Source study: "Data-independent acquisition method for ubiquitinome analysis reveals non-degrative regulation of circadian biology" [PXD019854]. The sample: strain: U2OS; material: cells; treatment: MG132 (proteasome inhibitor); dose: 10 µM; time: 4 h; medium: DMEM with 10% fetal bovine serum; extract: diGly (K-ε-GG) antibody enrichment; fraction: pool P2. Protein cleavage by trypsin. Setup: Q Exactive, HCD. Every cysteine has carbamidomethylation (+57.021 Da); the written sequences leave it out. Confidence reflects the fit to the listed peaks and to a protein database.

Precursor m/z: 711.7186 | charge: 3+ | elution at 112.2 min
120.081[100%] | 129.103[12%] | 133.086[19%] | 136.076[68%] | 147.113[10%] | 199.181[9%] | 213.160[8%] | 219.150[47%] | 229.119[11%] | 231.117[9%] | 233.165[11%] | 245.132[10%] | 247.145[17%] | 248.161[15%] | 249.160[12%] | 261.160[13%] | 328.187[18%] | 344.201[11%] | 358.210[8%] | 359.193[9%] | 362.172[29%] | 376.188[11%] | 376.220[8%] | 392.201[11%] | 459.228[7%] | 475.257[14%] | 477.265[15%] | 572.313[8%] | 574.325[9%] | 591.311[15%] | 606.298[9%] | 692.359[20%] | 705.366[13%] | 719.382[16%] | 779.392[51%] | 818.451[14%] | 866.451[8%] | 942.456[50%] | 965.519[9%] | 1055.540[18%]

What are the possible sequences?
VFDLVMLFIIYSTNTQTK
ID confidence: secure, 99%

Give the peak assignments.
{"immonium F": 120.081, "y1-H2O": 129.103, "immonium Y": 136.076, "y1": 147.113, "int LV": 213.160, "a2": 219.150, "int DL": 229.119, "int VM": 231.117, "int LF-CO": 233.165, "int ML": 245.132, "b2": 247.145, "y2": 248.161, "int LF": 261.160, "int DLV": 328.187, "int LVM": 344.201, "y3-H2O": 358.210, "y3-NH3": 359.193, "b3": 362.172, "int FDL": 376.188, "y3": 376.220, "int MLF": 392.201, "int DLVM": 459.228, "b4": 475.257, "y4": 477.265, "b5": 574.325, "y5": 591.311, "y6": 692.359, "b6": 705.366, "y7": 779.392, "b7": 818.451, "y8": 942.456, "b8": 965.519, "y9": 1055.540}

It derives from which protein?
Fanconi anemia group D2 protein (FANCD2, Q9BXW9), residues 379 to 396.